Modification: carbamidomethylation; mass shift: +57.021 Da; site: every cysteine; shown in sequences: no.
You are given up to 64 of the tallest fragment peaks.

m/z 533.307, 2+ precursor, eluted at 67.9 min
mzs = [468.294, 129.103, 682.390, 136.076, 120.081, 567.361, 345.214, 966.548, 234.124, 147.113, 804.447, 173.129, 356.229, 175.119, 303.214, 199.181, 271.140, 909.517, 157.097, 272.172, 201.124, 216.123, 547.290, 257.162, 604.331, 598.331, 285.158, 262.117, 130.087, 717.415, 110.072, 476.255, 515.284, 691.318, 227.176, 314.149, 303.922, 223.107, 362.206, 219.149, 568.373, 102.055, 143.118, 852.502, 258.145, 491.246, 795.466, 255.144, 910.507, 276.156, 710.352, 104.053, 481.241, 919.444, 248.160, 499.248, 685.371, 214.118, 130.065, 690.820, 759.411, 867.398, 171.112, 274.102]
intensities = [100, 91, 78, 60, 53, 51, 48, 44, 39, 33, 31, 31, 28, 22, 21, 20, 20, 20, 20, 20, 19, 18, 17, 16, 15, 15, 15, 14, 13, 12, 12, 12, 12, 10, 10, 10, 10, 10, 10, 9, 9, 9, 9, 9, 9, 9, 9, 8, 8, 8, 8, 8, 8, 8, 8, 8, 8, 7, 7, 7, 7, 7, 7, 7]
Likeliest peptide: VGGGIDVPVPR (prob. 99%)
Formula: C47H80N14O14
Intensity explained: 39%
Bonds covered: 8 of 10
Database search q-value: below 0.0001
Protein: Far upstream element-binding protein 2 (Khsrp, Q3U0V1)
Measured neutral mass: 1064.599 Da
Residues whose order the peaks leave open: V1-G2, P8-V9
Matched peaks: [(468.29, "y4"), (129.10, "a2"), (682.39, "y6"), (567.36, "y5"), (175.12, "y1"), (271.14, "b4"), (909.52, "y9"), (157.10, "b2"), (272.17, "y2"), (285.16, "internal-GGGI"), (143.12, "internal-GI-28"), (852.50, "y8"), (795.47, "y7"), (255.14, "y2-17"), (481.24, "b6-18"), (499.25, "b6"), (214.12, "b3"), (171.11, "internal-GI")]
Apparently also in the isolation window: LSIKVEESYAMPTK, 3+, precursor 532.62. Ions: y1 147.11, b2 201.12, y2 248.16, y3 345.21, y4 476.26, y5 547.29, y6 710.35

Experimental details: The sample was sourced from Mus musculus. Conditions of this sample: genotype: wild type; health: healthy. The digesting enzyme was trypsin. Note that the data were acquired on Q Exactive HF-X with HCD fragmentation.